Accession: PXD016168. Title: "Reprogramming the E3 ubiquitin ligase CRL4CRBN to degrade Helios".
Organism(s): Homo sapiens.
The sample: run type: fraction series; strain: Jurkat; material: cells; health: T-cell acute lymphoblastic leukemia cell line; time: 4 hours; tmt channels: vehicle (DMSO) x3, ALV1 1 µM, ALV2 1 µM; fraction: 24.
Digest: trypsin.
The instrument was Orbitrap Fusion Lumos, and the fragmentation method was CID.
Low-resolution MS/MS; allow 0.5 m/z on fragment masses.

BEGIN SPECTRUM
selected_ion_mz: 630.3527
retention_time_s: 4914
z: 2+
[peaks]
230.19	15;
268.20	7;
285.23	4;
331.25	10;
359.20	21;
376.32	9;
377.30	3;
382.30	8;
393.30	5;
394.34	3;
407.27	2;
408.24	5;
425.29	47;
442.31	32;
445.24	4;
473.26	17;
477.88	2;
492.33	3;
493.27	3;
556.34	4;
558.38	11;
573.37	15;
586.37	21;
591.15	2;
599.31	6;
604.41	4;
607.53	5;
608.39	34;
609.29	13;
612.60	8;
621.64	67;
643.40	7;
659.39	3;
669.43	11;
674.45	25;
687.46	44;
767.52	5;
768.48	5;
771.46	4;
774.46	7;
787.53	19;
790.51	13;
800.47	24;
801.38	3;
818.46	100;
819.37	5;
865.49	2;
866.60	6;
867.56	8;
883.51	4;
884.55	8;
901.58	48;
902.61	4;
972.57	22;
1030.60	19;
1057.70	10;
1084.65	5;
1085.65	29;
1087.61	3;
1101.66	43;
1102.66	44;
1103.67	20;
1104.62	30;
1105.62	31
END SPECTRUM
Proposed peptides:
  (tmt)-ENLTMPGLR 0.99
Monoisotopic mass: 1258.6906 Da
Error: +0.2 ppm
Matched intensity: 60%
Bond coverage: 7 of 8
Protein: Trafficking protein particle complex subunit 12 (TRAPPC12, Q8WVT3)
Residues: 336-344
Precursor neutral mass: 1258.691 Da
Residues whose order the peaks leave open: P6-G7
Assigned peaks: y4 = 442.31, y5 = 573.37, y6 = 674.45, y7 = 787.53, y8 = 901.58, b1 = 359.20, b2 = 473.26, b3 = 586.37, b4 = 687.46, b5 = 818.46, b7 = 972.57, b8 = 1085.65, y4-17 = 425.29, y5-17 = 556.34, y8-18 = 883.51, y8-17 = 884.55, b4-18 = 669.43, b5-18 = 800.47, a1 = 331.25, a2 = 445.24, a3 = 558.38, a5 = 790.51, parent-18^2 = 621.64, b5 iso1 = 819.37, y8 iso1 = 902.61